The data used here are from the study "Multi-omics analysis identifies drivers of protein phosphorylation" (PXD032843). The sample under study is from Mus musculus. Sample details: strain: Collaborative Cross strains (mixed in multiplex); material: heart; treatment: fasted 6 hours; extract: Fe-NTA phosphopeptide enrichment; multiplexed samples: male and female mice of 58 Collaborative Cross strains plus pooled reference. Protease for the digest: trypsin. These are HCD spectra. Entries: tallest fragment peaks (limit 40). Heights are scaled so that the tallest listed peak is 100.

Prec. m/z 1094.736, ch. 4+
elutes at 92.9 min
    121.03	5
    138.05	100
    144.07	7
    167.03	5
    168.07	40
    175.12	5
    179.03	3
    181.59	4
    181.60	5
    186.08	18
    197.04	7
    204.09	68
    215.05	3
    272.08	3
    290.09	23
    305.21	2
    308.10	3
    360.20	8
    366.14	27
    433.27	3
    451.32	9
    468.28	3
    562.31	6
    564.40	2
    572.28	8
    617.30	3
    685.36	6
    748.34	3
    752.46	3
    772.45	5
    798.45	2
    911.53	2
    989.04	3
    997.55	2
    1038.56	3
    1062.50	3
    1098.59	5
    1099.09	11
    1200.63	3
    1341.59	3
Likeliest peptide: not identified